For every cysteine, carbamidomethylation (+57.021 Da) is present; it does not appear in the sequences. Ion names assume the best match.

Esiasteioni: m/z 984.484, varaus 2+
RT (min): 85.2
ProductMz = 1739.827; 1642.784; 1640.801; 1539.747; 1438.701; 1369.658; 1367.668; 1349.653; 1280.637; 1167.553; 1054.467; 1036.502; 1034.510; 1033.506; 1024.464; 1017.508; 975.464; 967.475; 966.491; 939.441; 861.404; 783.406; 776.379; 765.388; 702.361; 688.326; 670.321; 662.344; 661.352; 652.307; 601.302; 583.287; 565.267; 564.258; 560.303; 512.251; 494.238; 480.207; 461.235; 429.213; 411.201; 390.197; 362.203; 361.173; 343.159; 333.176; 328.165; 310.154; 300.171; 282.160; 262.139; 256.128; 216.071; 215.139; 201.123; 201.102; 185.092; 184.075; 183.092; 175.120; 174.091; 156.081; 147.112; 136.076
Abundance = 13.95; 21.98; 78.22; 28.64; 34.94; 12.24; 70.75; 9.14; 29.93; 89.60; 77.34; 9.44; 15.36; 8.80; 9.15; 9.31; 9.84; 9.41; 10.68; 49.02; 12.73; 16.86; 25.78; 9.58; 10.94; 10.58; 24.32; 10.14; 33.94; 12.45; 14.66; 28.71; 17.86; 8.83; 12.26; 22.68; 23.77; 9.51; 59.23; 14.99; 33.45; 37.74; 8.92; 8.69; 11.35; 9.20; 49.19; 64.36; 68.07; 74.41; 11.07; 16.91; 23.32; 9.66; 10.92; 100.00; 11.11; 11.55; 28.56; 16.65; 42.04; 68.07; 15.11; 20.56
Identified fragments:
  147.112 y1
  262.139 y2
  333.176 y3
  390.197 y4
  461.235 y5
  560.303 y6
  661.352 y7
  776.379 y8
  939.441 y9
  1054.467 y10
  1167.553 y11
  1280.637 y12
  1367.668 y13
  1438.701 y14
  1539.747 y15
  1640.801 y16
  328.165 b2
  429.213 b3
  601.302 b5
  688.326 b6
  1349.653 y13-H2O
  310.154 b2-H2O
  411.201 b3-H2O
  512.251 b4-H2O
  583.287 b5-H2O
  670.321 b6-H2O
  783.406 b7-H2O
  201.102 a1
  300.171 a2
  201.123 int(VT)
  361.173 int(TTAS)
  136.076 imm Y
Leading candidate: [Acetyl]-WVTTASLLDYDTVAGADK
How sure: highly likely, 85%
Molecular formula: C88H134N20O31
Calculated monoisotopic mass: 1966.9524 Da
Cleavages seen: 16 of 17
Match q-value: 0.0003
Protein match: Splicing factor 3B subunit 3 (Sf3b3, Q921M3)
Measured neutral mass: 1966.953 Da

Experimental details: In terms of species, the sample is from Mus musculus. Experimental condition: strain: C57BL/6; material: jejunum enterocytes. Digestion protease: trypsin. Fragmentation: HCD.